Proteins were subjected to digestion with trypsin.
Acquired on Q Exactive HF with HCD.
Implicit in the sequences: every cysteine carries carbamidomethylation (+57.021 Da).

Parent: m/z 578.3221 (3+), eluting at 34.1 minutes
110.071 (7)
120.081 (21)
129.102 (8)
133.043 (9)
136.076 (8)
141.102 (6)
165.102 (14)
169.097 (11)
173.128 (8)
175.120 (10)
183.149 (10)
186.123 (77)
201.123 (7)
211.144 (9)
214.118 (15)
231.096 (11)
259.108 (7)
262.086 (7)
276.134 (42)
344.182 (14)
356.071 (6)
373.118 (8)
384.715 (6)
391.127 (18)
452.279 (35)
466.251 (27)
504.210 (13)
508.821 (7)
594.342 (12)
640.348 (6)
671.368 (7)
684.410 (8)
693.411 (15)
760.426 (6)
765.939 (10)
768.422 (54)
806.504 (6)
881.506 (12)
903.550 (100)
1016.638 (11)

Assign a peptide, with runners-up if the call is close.
NVCTELLPIVKPHGR
Confidence: 99%
Could also be: none close

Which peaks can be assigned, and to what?
  903.550 y8
  186.123 a2
  452.279 y8++
  466.251 y4
  391.127 internal CTE
  693.411 y6
  214.118 b2
  344.182 internal TEL
  504.210 internal CTEL
  594.342 y5
  1016.638 y9
  231.096 internal TE
  183.149 internal LP-CO
  175.120 y1
  133.043 immonium C(cam)
  211.144 internal LP
  373.118 internal CTE-H2O
  508.821 y9++
  262.086 internal CT
  110.071 immonium H
  760.426 y13++
  806.504 y7

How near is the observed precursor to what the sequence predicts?
-0.5 ppm, based on a calculated m/z of 578.3224.

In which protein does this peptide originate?
Carbonyl reductase (NADPH) (CBR3, Q0VC97), residues 120 to 134.